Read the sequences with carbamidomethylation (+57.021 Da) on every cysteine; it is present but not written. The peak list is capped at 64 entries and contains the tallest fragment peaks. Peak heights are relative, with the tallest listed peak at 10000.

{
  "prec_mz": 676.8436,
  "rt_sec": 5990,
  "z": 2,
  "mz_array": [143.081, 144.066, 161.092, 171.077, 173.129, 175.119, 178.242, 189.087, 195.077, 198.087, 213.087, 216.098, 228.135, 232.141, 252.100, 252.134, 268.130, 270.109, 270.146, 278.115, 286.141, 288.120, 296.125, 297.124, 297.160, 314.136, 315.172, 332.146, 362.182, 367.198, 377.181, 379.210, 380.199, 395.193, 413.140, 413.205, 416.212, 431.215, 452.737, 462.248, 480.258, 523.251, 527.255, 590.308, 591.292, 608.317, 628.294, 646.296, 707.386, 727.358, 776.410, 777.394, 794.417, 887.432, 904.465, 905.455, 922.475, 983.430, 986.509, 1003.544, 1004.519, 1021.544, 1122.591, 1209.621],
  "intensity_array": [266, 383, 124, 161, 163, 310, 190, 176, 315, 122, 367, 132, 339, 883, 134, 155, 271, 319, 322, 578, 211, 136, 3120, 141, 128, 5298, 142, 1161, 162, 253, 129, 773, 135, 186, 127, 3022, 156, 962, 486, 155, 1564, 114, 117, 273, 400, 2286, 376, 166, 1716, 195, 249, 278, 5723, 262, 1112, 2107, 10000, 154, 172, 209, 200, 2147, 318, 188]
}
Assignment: [Acetyl]-TSTVQSVQTFGR
Conf.: 99%
Molecular formula: C57H93N17O21
Calculated monoisotopic mass: 1351.6732 Da
Precursor mass error: -0.4 ppm
Cleavages seen: 11 of 11
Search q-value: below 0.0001
Protein: Small ribosomal subunit protein uS9 (rps-16, Q22054)
Taxon: Caenorhabditis elegans
Measured neutral mass: 1351.673 Da
Residues whose order the peaks leave open: none
Peak assignments: 144.066 [b1]; 161.092 [internal ST-CO]; 171.077 [internal ST-H2O]; 175.119 [y1]; 189.087 [internal ST]; 198.087 [internal QS-H2O]; 213.087 [b2-H2O]; 216.098 [internal QS]; 228.135 [internal VQ]; 232.141 [y2]; 314.136 [b3-H2O]; 332.146 [b3]; 362.182 [y3-NH3]; 377.181 [internal QTF]; 379.210 [y3]; 413.205 [b4-H2O]; 416.212 [internal STVQ]; 431.215 [b4]; 452.737 [y8-H2O++]; 462.248 [y4-H2O]; 480.258 [y4]; 590.308 [y5-H2O]; 591.292 [y5-NH3]; 608.317 [y5]; 628.294 [b6-H2O]; 707.386 [y6]; 727.358 [b7-H2O]; 776.410 [y7-H2O]; 777.394 [y7-NH3]; 794.417 [y7]; 904.465 [y8-H2O]; 905.455 [y8-NH3]; 922.475 [y8]; 1004.519 [y9-NH3]; 1021.544 [y9]; 1122.591 [y10]; 1209.621 [y11]

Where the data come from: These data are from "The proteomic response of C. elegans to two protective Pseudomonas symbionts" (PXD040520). Material from Caenorhabditis elegans was analysed. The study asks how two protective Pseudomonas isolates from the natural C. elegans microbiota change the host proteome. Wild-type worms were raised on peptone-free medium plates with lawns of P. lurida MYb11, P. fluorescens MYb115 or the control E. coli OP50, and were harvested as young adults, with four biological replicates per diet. Conditions of this sample: material: whole body; genotype: wild type; treatment: Escherichia coli OP50 (control); time: 12 h post L4 (young adult); medium: peptone-free medium plates. Enzyme used for proteolysis: trypsin. Instrument: Orbitrap Fusion Lumos, HCD.